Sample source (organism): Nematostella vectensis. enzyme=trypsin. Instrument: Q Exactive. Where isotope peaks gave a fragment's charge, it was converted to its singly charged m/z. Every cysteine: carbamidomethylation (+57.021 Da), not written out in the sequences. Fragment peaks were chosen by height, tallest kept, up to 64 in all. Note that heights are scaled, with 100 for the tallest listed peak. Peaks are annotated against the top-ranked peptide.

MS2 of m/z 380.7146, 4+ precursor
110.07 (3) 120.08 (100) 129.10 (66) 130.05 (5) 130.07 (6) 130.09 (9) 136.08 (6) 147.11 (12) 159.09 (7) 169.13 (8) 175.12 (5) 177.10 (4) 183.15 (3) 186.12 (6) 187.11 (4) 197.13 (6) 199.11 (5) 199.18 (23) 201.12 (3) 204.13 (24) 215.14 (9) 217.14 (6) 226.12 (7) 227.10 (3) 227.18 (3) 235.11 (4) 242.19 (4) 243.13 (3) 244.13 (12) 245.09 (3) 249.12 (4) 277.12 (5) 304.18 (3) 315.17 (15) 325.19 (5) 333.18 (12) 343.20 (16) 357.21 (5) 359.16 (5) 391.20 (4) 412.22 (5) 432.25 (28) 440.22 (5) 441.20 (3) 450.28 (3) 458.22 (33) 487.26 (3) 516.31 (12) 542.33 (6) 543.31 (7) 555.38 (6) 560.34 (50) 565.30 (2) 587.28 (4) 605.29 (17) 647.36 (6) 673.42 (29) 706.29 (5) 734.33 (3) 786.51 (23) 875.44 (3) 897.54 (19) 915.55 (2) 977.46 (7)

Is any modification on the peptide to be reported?
None.

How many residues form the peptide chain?
It contains 13 residues.

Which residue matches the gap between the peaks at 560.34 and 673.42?
Gap: 113.08 | Match: leucine or isoleucine (L/I) | Residue mass: 113.08

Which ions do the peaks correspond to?
* 147.11 = y1 +K
* 204.13 = y2 +G
* 333.18 = y3 +E
* 432.25 = y4 +V
* 560.34 = y5 +K
* 673.42 = y6 +I
* 786.51 = y7 +L
* 915.55 = y8 +E
* 244.13 = b2 +KD
* 343.20 = b3 +V
* 458.22 = b4 +D
* 605.29 = b5 +F
* 734.33 = b6 +E
* 129.10 = y1-H2O
* 130.09 = y1-NH3
* 186.12 = y2-H2O
* 187.11 = y2-NH3
* 315.17 = y3-H2O
* 542.33 = y5-H2O
* 543.31 = y5-NH3
* 897.54 = y8-H2O
* 226.12 = b2-H2O
* 227.10 = b2-NH3
* 325.19 = b3-H2O
* 440.22 = b4-H2O
* 441.20 = b4-NH3
* 587.28 = b5-H2O
* 359.16 = b6-NH3++
* 199.18 = int(LI-CO)
* 215.14 = int(EL-CO)
* 227.18 = int(LI)
* 242.19 = int(IK)
* 243.13 = int(EL)
* 249.12 = int(FE-CO)
* 277.12 = int(FE)
* 357.21 = int(KVE)
* 120.08 = imm F

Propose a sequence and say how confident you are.
KDVDFELIKVEGK
Estimated probability: 99%